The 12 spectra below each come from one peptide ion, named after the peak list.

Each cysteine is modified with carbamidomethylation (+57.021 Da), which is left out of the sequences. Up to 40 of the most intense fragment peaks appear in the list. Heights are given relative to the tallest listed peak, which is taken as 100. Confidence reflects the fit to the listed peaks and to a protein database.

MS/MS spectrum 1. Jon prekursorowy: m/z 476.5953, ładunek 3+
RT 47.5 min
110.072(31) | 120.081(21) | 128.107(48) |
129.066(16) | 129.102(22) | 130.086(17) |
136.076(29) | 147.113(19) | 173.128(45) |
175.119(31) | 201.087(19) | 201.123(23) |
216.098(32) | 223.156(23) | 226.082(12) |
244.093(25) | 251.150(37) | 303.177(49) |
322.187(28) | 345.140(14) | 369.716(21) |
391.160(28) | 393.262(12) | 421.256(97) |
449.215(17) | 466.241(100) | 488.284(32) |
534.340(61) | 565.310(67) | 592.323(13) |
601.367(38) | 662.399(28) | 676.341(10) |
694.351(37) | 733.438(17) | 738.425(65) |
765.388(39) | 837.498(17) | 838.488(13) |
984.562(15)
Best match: HIAVLQAEVYGAR selected as M+1
Est. probability: 0.90
Mods: none | Explained intensity: 59% | Precursor neutral mass: 1426.764 Da (M+1 peak) | Stretches of unproven order: H1-I2, G11-A12
Peak identities: 110.072 = imm(H), 129.066 = internal-GA, 136.076 = imm(Y), 175.119 = y1, 201.087 = internal-AE, 223.156 = a2, 251.150 = b2, 303.177 = y3, 322.187 = b3, 393.262 = a4, 421.256 = b4, 449.215 = y4-NH3, 466.241 = y4, 534.340 = b5, 565.310 = y5, 662.399 = b6, 676.341 = y6-H2O, 694.351 = y6, 733.438 = b7, 765.388 = y7

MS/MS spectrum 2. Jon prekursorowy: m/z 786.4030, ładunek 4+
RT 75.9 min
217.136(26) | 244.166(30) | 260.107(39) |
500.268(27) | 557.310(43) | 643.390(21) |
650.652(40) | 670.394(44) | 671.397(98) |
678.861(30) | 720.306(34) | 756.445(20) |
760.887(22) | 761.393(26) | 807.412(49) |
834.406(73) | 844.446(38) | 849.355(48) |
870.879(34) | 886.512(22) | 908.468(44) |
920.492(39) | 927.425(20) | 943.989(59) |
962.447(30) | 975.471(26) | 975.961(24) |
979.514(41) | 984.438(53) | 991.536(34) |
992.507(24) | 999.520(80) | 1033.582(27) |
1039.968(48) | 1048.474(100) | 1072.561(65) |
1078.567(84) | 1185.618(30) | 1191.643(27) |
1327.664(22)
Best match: RSALQSINEWAAQTTDGKLPEVTKDVER
Est. probability: 0.90
Mods: none | Explained intensity: 26% | Precursor neutral mass: 3141.583 Da | Stretches of unproven order: R1-I7, N8-E9, T14-L19, P20-R28
Peak identities: 500.268 = b9 2+, 756.445 = b7, 844.446 = y15 2+, 908.468 = y16 2+, 943.989 = y17 2+, 979.514 = y18 2+, 999.520 = b9, 1072.561 = y9, 1185.618 = b10, 1327.664 = b12

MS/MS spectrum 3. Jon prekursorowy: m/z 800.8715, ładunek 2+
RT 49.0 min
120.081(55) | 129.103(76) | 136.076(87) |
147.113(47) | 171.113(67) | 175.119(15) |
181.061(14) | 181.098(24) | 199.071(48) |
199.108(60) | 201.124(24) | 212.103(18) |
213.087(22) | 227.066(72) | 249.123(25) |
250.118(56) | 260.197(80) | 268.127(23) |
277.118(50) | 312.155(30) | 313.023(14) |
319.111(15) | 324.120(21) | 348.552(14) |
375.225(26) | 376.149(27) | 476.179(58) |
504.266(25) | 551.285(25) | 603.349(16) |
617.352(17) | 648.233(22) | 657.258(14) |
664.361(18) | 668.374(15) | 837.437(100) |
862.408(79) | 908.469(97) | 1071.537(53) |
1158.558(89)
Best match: (+42.01)-SDPTSYAGYIEDLK
Est. probability: 0.99
Mods: acetylation on the N-terminus | Explained intensity: 59% | Precursor neutral mass: 1599.728 Da | Stretches of unproven order: S1-T4, G8-Y9
Peak identities: 129.103 = y1-H2O, 136.076 = imm(Y), 147.113 = y1, 171.113 = internal-PT-CO, 181.098 = internal-PT-H2O, 199.108 = internal-PT, 213.087 = internal-DP, 227.066 = b2-H2O, 260.197 = y2, 324.120 = b3-H2O, 375.225 = y3, 504.266 = y4, 617.352 = y5, 837.437 = y7, 908.469 = y8, 1071.537 = y9, 1158.558 = y10

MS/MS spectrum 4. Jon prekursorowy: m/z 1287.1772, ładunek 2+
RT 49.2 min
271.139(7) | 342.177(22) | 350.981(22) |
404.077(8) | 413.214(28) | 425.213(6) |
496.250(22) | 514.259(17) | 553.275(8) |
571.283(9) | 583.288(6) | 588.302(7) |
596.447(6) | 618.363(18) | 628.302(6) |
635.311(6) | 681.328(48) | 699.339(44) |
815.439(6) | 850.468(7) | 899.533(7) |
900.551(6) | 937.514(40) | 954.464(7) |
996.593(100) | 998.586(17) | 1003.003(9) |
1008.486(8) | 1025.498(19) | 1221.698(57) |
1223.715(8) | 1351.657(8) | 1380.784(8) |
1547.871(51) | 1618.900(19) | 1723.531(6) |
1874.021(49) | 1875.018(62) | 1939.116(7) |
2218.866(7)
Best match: GAAAAATGQPGTAPAGTPGAPPLAGMAIVK selected as M+1
Est. probability: 0.90
Mods: none | Explained intensity: 81% | Precursor neutral mass: 2572.340 Da (M+1 peak) | Stretches of unproven order: G1-A4, P10-T12, P14-T17, P18-A20, P22-A24, G25-K30
Peak identities: 271.139 = b4, 342.177 = b5, 413.214 = b6, 496.250 = b7-H2O, 514.259 = b7, 553.275 = b8-H2O, 571.283 = b8, 618.363 = y6, 681.328 = b9-H2O, 699.339 = b9, 899.533 = y9, 937.514 = y21 2+, 954.464 = b12, 996.593 = y10, 1008.486 = b13-NH3, 1025.498 = b13, 1221.698 = y13, 1351.657 = b17, 1547.871 = y17, 1618.900 = y18, 1874.021 = y21, 1875.018 = y21 isotope

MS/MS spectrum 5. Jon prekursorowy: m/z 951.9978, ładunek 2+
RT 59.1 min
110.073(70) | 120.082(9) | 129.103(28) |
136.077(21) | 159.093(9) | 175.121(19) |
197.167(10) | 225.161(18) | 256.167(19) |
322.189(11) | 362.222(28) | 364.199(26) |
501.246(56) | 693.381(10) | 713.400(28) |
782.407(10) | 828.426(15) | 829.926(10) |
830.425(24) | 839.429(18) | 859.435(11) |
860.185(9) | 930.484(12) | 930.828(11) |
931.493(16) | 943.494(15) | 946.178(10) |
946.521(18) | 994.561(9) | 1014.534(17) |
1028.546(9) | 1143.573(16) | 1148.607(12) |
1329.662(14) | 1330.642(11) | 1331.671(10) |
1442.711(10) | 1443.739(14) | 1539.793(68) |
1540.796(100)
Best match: (+42.01)-ALHPLWESVDLVPGGDR
Est. probability: 0.99
Mods: acetylation on the N-terminus | Explained intensity: 59% | Precursor neutral mass: 1901.981 Da | Stretches of unproven order: A1-H3, P4-L5, S8-V9, L11-V12, P13-D16
Peak identities: 110.073 = imm(H), 159.093 = imm(W), 175.121 = y1, 364.199 = b3, 501.246 = y5, 713.400 = y7, 828.426 = y8, 829.926 = y15-H2O 2+, 830.425 = y15-NH3 2+, 943.494 = precursor-NH3 2+, 1014.534 = y10, 1143.573 = y11, 1329.662 = y12, 1539.793 = y14, 1540.796 = y14 isotope

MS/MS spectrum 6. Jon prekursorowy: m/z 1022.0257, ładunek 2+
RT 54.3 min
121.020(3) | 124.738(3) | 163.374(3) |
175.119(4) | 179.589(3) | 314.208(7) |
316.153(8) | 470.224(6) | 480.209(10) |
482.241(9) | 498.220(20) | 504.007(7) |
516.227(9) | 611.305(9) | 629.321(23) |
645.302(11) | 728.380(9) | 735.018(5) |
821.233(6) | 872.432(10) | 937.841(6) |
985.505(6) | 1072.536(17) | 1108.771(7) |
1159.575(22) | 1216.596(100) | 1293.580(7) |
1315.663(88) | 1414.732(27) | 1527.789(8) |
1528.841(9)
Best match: EADSLLVVGSSLQVYSGYR
Est. probability: 0.99
Mods: none | Explained intensity: 84% | Precursor neutral mass: 2042.037 Da | Stretches of unproven order: E1-L5, Q13-V14, S16-Y18
Peak identities: 175.119 = y1, 314.208 = internal-SLL, 316.153 = internal-DSL, 482.241 = y4, 498.220 = b5-H2O, 516.227 = b5, 611.305 = b6-H2O, 629.321 = b6, 645.302 = y5, 728.380 = b7, 872.432 = y7, 985.505 = y8, 1072.536 = y9, 1159.575 = y10, 1216.596 = y11, 1315.663 = y12, 1414.732 = y13, 1527.789 = y14

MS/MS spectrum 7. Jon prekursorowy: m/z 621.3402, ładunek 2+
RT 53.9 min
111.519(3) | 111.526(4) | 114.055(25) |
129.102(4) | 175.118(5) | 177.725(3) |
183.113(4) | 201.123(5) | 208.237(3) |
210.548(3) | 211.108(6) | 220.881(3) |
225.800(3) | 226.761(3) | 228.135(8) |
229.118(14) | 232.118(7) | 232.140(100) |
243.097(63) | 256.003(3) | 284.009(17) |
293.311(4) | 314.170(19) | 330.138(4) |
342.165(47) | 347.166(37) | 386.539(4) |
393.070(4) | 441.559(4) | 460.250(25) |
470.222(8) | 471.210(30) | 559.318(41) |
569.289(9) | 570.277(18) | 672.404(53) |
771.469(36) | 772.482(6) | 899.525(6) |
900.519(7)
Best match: (+43.01)-AEVQVLVLDGR
Est. probability: 0.90
Mods: carbamylation on the N-terminus | Explained intensity: 52% | Precursor neutral mass: 1240.666 Da | Stretches of unproven order: A1-V3
Peak identities: 175.118 = y1, 201.123 = internal-EV-CO, 211.108 = internal-EV-H2O, 228.135 = internal-VQ, 229.118 = internal-EV, 232.140 = y2, 330.138 = y3-NH3, 347.166 = y3, 460.250 = y4, 559.318 = y5, 672.404 = y6, 771.469 = y7, 899.525 = y8

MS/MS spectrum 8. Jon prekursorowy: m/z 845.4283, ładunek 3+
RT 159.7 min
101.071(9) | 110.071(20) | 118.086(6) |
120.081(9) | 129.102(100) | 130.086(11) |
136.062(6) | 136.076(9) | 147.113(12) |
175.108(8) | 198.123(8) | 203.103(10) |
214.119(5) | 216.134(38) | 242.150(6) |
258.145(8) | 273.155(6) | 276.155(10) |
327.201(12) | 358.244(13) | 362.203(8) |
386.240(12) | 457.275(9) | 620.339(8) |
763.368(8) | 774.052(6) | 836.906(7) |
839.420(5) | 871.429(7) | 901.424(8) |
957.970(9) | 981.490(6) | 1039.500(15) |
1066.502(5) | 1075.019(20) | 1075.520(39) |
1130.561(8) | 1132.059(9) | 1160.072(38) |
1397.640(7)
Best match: SKGIAYIEFKTEADAEKTFEEK
Est. probability: 0.99
Mods: none | Explained intensity: 81% | Precursor neutral mass: 2533.263 Da | Stretches of unproven order: S1-K2, T11-D14, A15-F19
Peak identities: 120.081 = imm(F), 129.102 = y1-H2O, 130.086 = y1-NH3, 136.076 = imm(Y), 147.113 = y1, 198.123 = b2-H2O, 203.103 = y3 2+, 216.134 = b2, 242.150 = internal-GIA, 258.145 = y2-H2O, 273.155 = b3, 276.155 = y2, 358.244 = a4, 386.240 = b4, 457.275 = b5, 620.339 = b6, 763.368 = y13 2+, 836.906 = y14 2+, 839.420 = precursor-H2O 3+, 901.424 = y15 2+, 957.970 = y16 2+, 981.490 = y8, 1039.500 = y17 2+, 1066.502 = y18-NH3 2+, 1075.019 = y18 2+, 1075.520 = y18 2+ isotope, 1160.072 = y20 2+, 1397.640 = y12

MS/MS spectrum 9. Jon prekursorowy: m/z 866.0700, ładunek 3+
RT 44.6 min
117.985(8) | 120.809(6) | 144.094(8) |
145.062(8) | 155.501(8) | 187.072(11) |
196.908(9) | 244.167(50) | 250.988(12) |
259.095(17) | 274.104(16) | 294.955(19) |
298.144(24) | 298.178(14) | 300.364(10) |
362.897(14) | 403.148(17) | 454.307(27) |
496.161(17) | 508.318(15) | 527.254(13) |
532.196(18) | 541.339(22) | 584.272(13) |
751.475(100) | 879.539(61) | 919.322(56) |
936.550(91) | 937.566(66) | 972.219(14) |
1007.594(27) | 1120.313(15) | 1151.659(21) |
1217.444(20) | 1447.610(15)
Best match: SGEEEEEEPEAAGTGSAGGAPLSPLPK
Est. probability: 0.99
Mods: none | Explained intensity: 69% | Precursor neutral mass: 2595.188 Da | Stretches of unproven order: S1-G2, P9-T14, G15-S16, G19-A20, P21-L22, P24-L25, P26-K27
Peak identities: 145.062 = b2, 187.072 = internal-GE, 244.167 = y2, 259.095 = internal-EE, 274.104 = b3, 298.144 = internal-PEA, 298.178 = internal-PLS, 403.148 = b4, 454.307 = y4, 508.318 = internal-PLSPL, 532.196 = b5, 541.339 = y5, 751.475 = y7, 879.539 = y9, 919.322 = b8, 936.550 = y10, 1007.594 = y11, 1151.659 = y13

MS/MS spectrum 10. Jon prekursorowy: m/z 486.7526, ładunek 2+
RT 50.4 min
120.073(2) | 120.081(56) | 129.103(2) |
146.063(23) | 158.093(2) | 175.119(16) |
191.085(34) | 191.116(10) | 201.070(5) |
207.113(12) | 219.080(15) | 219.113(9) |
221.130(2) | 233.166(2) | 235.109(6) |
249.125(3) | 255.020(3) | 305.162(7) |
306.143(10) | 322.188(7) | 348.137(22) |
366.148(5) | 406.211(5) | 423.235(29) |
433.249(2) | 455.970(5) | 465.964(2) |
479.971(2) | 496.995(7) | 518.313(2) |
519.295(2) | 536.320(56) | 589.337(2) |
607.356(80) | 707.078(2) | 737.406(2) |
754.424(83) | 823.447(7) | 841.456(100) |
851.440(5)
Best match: MSFALTFR
Est. probability: 0.99
Mods: none | Explained intensity: 91% | Precursor neutral mass: 971.491 Da | Stretches of unproven order: none
Peak identities: 120.081 = imm(F), 158.093 = y1-NH3, 175.119 = y1, 191.085 = a2, 191.116 = internal-FA-CO, 201.070 = b2-H2O, 207.113 = internal-SF-CO, 219.080 = b2, 219.113 = internal-FA, 221.130 = internal-TF-CO, 235.109 = internal-SF, 249.125 = internal-TF, 305.162 = y2-NH3, 306.143 = internal-SFA, 322.188 = y2, 348.137 = b3-H2O, 366.148 = b3, 406.211 = y3-NH3, 423.235 = y3, 518.313 = y4-H2O, 519.295 = y4-NH3, 536.320 = y4, 607.356 = y5, 737.406 = y6-NH3, 754.424 = y6, 823.447 = y7-H2O, 841.456 = y7

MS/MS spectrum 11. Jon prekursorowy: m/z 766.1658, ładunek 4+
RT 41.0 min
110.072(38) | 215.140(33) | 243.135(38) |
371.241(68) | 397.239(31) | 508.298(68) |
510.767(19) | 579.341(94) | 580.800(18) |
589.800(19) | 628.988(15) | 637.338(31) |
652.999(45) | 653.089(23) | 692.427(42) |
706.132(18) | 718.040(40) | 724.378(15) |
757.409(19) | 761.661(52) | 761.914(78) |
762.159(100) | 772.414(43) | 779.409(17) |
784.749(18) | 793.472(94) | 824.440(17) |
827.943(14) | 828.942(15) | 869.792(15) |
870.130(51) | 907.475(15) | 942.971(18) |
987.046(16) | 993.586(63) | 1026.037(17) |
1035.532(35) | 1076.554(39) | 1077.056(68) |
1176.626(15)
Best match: ELVLHYQHASLVQHNDALTVTLAHPVR
Est. probability: 0.99
Mods: none | Explained intensity: 78% | Precursor neutral mass: 3060.634 Da | Stretches of unproven order: E1-L2, H5-H8, A9-S10, L11-Q13, H14-D16, A17-L18, T19-V20, P25-R27
Peak identities: 110.072 = imm(H), 215.140 = a2, 243.135 = b2, 371.241 = y3, 397.239 = y7 2+, 508.298 = y4, 510.767 = b8 2+, 579.341 = y5, 580.800 = b10-H2O 2+, 589.800 = b10 2+, 628.988 = b16 3+, 637.338 = b11-H2O 2+, 692.427 = y6, 761.661 = precursor-H2O 4+, 761.914 = precursor-NH3 4+, 762.159 = precursor-NH3 4+ isotope, 772.414 = y14 2+, 793.472 = y7, 827.943 = y15-NH3 2+, 869.792 = y23 3+, 907.475 = y24 3+, 942.971 = b16 2+, 993.586 = y9, 1026.037 = b18-H2O 2+, 1076.554 = b19-H2O 2+, 1077.056 = b19-NH3 2+, 1176.626 = b21-H2O 2+

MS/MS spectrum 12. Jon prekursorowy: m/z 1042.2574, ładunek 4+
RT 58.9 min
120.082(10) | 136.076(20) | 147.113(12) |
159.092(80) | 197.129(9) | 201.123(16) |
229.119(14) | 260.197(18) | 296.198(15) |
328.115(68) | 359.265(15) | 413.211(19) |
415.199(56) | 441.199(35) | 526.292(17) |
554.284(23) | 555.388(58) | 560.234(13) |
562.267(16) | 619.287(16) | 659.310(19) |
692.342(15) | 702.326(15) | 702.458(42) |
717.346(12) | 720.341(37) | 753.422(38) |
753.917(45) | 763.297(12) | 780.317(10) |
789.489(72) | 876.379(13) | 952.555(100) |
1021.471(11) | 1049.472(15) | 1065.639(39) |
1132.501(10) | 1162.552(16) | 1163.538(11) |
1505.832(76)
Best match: DIWFGTPEGEFVSM(+15.99)GVISDGNSYGVPDDLLYSFPVVIK
Est. probability: 0.90
Mods: oxidation on M14 | Explained intensity: 89% | Precursor neutral mass: 4165.000 Da | Stretches of unproven order: D1-I2, P7-E10, F11-V25, P26-L29, P34-V35
Peak identities: 120.082 = imm(F), 136.076 = imm(Y), 147.113 = y1, 159.092 = imm(W), 197.129 = internal-VP, 201.123 = a2, 229.119 = b2, 260.197 = y2, 296.198 = internal-PVV, 328.115 = internal-PDD, 359.265 = y3, 415.199 = b3, 441.199 = internal-PDDL, 554.284 = internal-PDDLL, 555.388 = y5, 560.234 = internal-PEGEF, 562.267 = b4, 619.287 = b5, 659.310 = internal-PEGEFV, 692.342 = a6, 702.326 = b6-H2O, 702.458 = y6, 717.346 = internal-PDDLLY, 720.341 = b6, 753.422 = y13 2+, 753.917 = y13 2+ isotope, 789.489 = y7, 952.555 = y8, 1065.639 = y9, 1132.501 = b10, 1505.832 = y13

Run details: The biological source of the sample is Homo sapiens. Proteins were proteolysed with trypsin. Fragmentation mode: HCD.